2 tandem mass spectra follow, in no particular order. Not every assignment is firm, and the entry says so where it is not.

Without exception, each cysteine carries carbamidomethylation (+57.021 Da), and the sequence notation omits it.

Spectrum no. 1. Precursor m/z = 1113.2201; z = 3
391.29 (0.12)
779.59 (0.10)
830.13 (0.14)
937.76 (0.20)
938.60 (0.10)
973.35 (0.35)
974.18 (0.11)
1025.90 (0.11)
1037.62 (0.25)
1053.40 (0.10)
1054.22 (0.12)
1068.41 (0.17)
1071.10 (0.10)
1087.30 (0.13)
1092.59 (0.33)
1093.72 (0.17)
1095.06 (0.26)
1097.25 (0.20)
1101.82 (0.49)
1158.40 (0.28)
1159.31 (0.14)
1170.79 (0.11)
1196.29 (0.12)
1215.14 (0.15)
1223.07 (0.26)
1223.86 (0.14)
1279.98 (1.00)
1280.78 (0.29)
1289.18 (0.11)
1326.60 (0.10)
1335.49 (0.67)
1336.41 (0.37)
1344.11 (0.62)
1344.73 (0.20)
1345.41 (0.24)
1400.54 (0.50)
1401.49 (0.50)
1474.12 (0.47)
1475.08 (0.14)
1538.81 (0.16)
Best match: FNEFIQNELQ[Deamidated]EASQELQQIHQYIM[Oxidation]ALR [0.20]; alternatively FNEFIQNELQEASQ[Deamidated]ELQQIHQYIM[Oxidation]ALR [0.20]; alternatively FNEFIQNELQEASQELQ[Deamidated]QIHQYIM[Oxidation]ALR [0.15]; alternatively FNEFIQNELQEASQELQQIHQ[Deamidated]YIM[Oxidation]ALR [0.15]
Explained peaks for the first candidate: 391.29 -> b3, 779.59 -> b6, 830.13 -> y13^2, 937.76 -> y15^2, 973.35 -> y16^2, 1025.90 -> b17^2, 1037.62 -> y17^2, 1101.82 -> y18^2, 1158.40 -> y19^2, 1223.07 -> y20^2, 1279.98 -> y21^2, 1344.11 -> y22^2, 1400.54 -> y23^2, 1474.12 -> y24^2, 1538.81 -> y25^2

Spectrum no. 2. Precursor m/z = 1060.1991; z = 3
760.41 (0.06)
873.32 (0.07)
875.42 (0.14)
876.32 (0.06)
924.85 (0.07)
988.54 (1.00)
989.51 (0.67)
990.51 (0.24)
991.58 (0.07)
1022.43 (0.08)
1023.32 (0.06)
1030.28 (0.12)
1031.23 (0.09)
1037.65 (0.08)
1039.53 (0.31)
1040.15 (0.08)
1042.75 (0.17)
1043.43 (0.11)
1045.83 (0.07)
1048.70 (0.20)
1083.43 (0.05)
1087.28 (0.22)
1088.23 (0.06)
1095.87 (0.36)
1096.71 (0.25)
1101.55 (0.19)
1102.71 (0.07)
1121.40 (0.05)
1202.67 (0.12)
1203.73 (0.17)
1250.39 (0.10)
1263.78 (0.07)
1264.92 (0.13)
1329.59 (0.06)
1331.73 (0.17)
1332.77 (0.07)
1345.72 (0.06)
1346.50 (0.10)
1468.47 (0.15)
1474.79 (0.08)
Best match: unknown

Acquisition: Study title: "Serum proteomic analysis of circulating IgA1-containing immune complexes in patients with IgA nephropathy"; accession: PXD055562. Biological source: Homo sapiens. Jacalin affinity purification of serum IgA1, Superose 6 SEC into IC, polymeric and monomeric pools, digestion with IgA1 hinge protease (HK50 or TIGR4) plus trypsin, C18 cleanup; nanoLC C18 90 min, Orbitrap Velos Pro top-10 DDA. Protease used: trypsin. MS/MS acquired on LTQ Orbitrap Velos. Fragment m/z values are accurate only to about 0.5.